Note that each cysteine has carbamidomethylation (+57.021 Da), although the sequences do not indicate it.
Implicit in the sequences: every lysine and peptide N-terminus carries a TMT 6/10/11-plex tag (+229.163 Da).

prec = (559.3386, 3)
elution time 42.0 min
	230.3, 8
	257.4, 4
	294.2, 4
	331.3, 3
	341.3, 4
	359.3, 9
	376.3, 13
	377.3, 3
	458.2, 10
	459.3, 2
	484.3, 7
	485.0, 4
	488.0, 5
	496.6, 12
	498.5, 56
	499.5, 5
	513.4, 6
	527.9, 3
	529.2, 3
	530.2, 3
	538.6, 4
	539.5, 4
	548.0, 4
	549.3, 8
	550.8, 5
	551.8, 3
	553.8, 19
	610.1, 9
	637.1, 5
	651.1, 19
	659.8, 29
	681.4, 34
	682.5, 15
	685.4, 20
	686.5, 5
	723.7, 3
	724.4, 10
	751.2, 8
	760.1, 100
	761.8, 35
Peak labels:
mz,ion
341.3,y4++
359.3,b1 or y1-NH3
376.3,y1
377.3,y1 13C
458.2,b2
459.3,b2 13C
496.6,y7++
498.5,b7++
513.4,y2
610.1,y9++
651.1,b10++
659.8,y10++
681.4,y4
682.5,y4 13C
685.4,b4
686.5,b4 13C
Possible identities:
* EVVQPGRPAHK 99%
Modified residues: only the fixed ones
Elemental formula: C69[13C]8H128N20[15N]2O19
Theoretical neutral mass: 1674.9935 Da
Intensity explained: 49%
Protein: Dephospho-CoA kinase (PAPYR_2187, A0ABQ8UT23)
Location: 341-351
Taxon: Paratrimastix pyriformis
Measured neutral mass: 1674.994 Da

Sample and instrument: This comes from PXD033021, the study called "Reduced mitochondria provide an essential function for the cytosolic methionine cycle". Biological source: Paratrimastix pyriformis. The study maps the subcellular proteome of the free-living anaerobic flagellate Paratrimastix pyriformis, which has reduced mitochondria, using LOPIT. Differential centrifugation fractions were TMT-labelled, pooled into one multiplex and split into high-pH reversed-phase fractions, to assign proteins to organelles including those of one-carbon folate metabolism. Conditions of this sample: material: cells; tmt channels: differential centrifugation subcellular fractions (LOPIT). The protease used was trypsin. The fragmentation method was CID, and the measurements were made on Orbitrap Fusion. Fragment tolerance: 0.5 m/z.